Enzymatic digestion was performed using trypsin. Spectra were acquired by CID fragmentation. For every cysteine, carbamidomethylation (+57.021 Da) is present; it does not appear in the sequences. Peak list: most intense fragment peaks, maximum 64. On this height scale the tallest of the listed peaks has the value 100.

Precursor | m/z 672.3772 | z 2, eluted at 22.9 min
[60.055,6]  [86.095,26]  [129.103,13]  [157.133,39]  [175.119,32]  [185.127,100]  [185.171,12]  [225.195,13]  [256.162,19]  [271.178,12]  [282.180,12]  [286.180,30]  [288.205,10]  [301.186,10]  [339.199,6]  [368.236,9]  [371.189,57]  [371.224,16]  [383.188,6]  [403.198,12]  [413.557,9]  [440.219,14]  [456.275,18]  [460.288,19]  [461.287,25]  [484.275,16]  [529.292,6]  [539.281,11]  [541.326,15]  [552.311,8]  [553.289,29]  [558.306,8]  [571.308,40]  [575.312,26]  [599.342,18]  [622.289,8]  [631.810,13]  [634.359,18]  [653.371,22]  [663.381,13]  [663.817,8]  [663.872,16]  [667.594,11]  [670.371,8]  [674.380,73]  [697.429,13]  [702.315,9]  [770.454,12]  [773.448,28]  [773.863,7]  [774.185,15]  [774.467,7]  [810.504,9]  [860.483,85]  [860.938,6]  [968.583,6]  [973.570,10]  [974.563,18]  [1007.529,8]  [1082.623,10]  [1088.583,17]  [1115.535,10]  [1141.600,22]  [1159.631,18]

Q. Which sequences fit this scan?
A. ALADLSVVDTAIR - 99%

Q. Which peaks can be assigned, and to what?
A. y1 (175.12), y2 (288.21), y4 (460.29), y5 (575.31), y6 (674.38), y7 (773.45), y8 (860.48), y9 (973.57), y10 (1088.58), y11 (1159.63), b2 (185.13), b3 (256.16), b4 (371.19), b5 (484.28), b6 (571.31), b7 (670.37), y2-NH3 (271.18), y11-H2O (1141.60), b6-H2O (553.29), a2 (157.13), precursor-H2O^2+ (663.38), precursor-NH3^2+ (663.87), immonium L/I (86.10)

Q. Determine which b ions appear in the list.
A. b2, b3, b4, b5, b6 and b7.

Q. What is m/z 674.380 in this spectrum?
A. The ion y6 gives the peak at m/z 674.380; it corresponds to the last 6 residues (VDTAIR), charge 1+.